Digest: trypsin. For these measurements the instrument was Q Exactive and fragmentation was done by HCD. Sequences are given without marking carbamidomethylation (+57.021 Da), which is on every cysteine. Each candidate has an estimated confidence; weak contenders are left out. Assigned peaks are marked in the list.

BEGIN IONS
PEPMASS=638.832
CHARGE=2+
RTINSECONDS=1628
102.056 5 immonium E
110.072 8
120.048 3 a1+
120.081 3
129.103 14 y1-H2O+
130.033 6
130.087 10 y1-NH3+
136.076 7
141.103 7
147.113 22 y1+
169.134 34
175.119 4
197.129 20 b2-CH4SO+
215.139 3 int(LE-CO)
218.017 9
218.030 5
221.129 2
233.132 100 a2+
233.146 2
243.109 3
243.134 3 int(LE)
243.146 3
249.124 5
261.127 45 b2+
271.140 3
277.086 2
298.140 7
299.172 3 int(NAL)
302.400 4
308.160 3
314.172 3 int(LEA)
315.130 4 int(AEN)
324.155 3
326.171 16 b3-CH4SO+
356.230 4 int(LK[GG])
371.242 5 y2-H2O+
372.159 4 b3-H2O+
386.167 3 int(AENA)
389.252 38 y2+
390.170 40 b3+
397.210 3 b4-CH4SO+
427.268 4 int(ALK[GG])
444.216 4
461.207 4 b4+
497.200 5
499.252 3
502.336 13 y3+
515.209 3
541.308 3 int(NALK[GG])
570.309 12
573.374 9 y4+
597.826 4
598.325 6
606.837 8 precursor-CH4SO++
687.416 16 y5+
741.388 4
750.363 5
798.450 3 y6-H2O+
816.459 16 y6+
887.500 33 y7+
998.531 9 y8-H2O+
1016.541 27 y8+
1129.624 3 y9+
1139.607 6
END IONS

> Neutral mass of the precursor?
1275.649 Da, from (m/z − 1.00728) × 2.

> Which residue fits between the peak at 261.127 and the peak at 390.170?
They sit 129.043 apart, and that matches glutamate (E) (residue mass 129.043).

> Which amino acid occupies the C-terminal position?
Residue: lysine (K).

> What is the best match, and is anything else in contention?
#1 M[Oxidation]LEAENALK[GG]K, probability 99%

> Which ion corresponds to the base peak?
m/z 233.132, ion a2+, the first 2 residues (ML), charge 1+, minus CO.

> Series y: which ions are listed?
y1, y2, y3, y4, y5, y6, y7, y8 and y9.

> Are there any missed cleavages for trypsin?
No.